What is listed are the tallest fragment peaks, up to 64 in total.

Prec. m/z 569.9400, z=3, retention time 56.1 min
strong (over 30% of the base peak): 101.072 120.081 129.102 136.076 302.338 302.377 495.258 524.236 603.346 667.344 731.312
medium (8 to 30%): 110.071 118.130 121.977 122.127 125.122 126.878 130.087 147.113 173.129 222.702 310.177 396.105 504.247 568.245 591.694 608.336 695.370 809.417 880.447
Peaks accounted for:
* 147.113 = y1 +K
* 310.177 = y2 +Y
* 495.258 = y4 +NA
* 608.336 = y5 +L
* 695.370 = y6 +S
* 809.417 = y7 +N
* 880.447 = y8 +A
* 568.245 = b4
* 731.312 = b5 +Y
* 129.102 = y1-H2O
* 130.087 = y1-NH3
* 504.247 = b4-CH4SO
* 136.076 = imm Y
Top hit: KYEM(ox)YPANSLNAYK
ID confidence: 0.99
Runners-up: n/a
Chemical formula: C77H114N18O24S | Monoisotopic mass: 1706.7974 Da | Precursor mass error: +0.4 ppm | Intensity explained: 50% | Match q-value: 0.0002 | Protein: Dolichyl-phosphate-mannose--protein mannosyltransferase 1 (PMT1, P33775) | Organism: Saccharomyces cerevisiae | Residues whose order the peaks leave open: K1-M4, N11-A12

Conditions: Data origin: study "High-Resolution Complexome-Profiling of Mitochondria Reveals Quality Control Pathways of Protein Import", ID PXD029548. Origin (species): Saccharomyces cerevisiae. The sample: material: isolated mitochondria; extract: digitonin-solubilised protein complexes, blue native gel slice; fraction: gel slice 113. Digest: trypsin. Note that the instrument was Orbitrap Exploris 480.